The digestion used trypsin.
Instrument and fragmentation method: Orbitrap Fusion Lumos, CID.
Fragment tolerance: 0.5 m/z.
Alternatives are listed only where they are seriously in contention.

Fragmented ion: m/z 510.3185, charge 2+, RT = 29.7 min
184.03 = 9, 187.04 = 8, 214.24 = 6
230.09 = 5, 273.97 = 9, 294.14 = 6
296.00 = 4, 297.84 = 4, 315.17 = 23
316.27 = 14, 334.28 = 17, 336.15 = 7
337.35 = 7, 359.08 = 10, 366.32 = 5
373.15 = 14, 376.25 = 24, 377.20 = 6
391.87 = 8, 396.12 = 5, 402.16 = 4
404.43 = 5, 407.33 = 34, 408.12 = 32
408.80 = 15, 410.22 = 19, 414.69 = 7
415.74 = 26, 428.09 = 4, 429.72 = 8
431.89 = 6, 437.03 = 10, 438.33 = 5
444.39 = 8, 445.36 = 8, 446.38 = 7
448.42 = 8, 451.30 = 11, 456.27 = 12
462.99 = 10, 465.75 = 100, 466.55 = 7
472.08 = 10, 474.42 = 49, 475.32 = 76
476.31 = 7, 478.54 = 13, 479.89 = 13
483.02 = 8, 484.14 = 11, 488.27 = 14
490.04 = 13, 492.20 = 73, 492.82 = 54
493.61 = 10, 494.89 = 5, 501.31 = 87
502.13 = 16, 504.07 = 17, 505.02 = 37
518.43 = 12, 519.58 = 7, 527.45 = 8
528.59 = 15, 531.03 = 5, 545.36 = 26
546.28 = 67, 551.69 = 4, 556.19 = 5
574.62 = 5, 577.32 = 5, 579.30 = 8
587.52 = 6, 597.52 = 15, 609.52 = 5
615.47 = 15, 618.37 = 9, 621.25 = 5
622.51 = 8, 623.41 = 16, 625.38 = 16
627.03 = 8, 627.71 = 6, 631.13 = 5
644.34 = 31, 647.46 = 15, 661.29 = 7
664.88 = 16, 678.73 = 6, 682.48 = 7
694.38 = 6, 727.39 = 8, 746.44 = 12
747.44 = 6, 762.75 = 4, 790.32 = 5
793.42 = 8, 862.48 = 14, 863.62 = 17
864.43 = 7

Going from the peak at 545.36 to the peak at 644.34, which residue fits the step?
Between the peaks lies a gap of 98.98, matching valine (V), for which the residue mass is 99.07.

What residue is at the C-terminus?
Residue: lysine (K).

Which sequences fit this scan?
1. SSVVTAVK[TMT6plex] (0.98)

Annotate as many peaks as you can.
y(1) 376.25
y(2) 475.32
y(3) 546.28
y(4) 647.46
y(5) 746.44
b(4) 373.15
b(6) 545.36
b(7) 644.34
b(5)-H2O 456.27
precursor-H2O^2 501.31
y(1) isotope 377.20
y(2) isotope 476.31
y(5) isotope 747.44

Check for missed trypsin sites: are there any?
Count: 0.

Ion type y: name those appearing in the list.
y1, y2, y3, y4 and y5.

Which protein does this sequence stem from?
Cullin-associated NEDD8-dissociated protein 1 (CAND1, Q86VP6), residues 983 to 990.

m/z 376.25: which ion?
Peak at m/z 376.25, assigned y(1): the last residue (K), charge 1+.